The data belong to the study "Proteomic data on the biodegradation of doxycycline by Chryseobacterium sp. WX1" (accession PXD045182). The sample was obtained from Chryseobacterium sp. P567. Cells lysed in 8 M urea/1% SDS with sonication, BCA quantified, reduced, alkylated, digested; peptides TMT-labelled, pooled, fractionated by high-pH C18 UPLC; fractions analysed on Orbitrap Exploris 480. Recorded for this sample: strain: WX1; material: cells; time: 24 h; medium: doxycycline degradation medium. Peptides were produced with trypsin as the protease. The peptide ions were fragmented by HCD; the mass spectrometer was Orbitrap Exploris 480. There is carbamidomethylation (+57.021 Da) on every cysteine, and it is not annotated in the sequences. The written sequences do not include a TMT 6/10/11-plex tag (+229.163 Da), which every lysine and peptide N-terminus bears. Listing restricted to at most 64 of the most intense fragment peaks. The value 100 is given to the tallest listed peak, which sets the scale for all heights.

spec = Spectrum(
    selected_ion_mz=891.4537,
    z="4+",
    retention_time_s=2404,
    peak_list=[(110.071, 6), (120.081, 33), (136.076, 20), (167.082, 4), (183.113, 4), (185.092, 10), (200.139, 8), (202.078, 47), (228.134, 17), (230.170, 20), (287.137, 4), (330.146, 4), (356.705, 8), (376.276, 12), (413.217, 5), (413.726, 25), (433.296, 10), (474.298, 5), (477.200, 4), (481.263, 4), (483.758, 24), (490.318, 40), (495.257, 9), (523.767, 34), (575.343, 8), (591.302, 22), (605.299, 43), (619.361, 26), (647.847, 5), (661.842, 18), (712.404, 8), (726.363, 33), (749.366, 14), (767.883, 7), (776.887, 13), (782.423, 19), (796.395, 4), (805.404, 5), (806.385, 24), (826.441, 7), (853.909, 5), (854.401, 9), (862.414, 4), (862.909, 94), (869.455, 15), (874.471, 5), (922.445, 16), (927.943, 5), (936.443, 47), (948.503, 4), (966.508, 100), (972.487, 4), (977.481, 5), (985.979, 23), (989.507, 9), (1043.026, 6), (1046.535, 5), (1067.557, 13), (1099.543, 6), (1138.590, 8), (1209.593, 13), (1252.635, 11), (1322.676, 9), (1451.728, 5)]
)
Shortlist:
- MLTHNYGYIETGDFVININATPSYEGGK, 99%
PTMs: only the fixed ones
Chemical formula: C155[13C]8H246N36[15N]2O49S
Bond coverage: 25 of 27
Measured neutral mass: 3561.786 Da
Specificity: one end was not made by the enzyme
Peaks accounted for: 376.276: y1+ | 433.296: y2+ | 490.318: y3+ | 619.361: y4+ | 782.423: y5+ | 869.455: y6+ | 966.508: y7+ | 483.758: y7++ | 1067.557: y8+ | 1138.590: y9+ | 1252.635: y10+ | 474.298: b2+ | 575.343: b3+ | 712.404: b4+ | 356.705: b4++ | 826.441: b5+ | 413.726: b5++ | 989.507: b6+ | 495.257: b6++ | 1046.535: b7+ | 523.767: b7++ | 1209.593: b8+ | 605.299: b8++ | 1322.676: b9+ | 661.842: b9++ | 1451.728: b10+ | 726.363: b10++ | 776.887: b11++ | 805.404: b12++ | 862.909: b13++ | 936.443: b14++ | 985.979: b15++ | 1099.543: b17++ | 948.503: y7-H2O+ | 972.487: b6-NH3+ | 767.883: b11-H2O++ | 796.395: b12-H2O++ | 853.909: b13-H2O++ | 854.401: b13-NH3++ | 167.082: internal-PS-H2O | 185.092: internal-PS | 200.139: internal-IN-CO | 228.134: internal-IN | 287.137: internal-NAT | 413.217: internal-NINA | 477.200: internal-PSYE | 110.071: immonium H | 120.081: immonium F | 136.076: immonium Y | 230.170: tag ion